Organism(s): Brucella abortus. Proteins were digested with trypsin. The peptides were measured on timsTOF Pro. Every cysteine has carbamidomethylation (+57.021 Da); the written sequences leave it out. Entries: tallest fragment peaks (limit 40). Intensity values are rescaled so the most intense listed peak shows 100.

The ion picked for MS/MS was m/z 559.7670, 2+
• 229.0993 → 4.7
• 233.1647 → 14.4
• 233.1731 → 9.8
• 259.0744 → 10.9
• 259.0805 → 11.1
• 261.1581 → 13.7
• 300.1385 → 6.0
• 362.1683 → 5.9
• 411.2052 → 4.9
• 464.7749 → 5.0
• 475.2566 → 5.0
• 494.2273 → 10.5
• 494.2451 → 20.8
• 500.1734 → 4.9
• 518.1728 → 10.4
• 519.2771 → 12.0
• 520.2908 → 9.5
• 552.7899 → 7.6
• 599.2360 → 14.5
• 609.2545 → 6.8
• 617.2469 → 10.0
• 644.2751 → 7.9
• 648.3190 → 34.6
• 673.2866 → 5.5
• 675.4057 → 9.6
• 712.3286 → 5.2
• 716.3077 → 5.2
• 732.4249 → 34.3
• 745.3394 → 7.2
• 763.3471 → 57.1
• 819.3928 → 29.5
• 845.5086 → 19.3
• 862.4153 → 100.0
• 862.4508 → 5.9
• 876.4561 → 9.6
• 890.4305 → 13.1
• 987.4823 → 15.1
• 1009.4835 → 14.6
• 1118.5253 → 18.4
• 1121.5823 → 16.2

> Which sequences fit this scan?
* MPAPIDSMEK | very high, 99%

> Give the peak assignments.
229.0993 b2
300.1385 b3
494.2273 y4
494.2451 y9²⁺
609.2545 y5
712.3286 b7
819.3928 y7
890.4305 y8
987.4823 y9
1118.5253 precursor

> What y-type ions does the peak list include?
y4, y5, y7, y8 and y9.

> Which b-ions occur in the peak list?
b2, b3 and b7.

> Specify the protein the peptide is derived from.
Sulfatase (BruAb2_1121, Q576E2), residues 225 to 234.

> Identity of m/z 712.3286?
The ion b7 accounts for m/z 712.3286: the first 7 residues (MPAPIDS), charge 1+.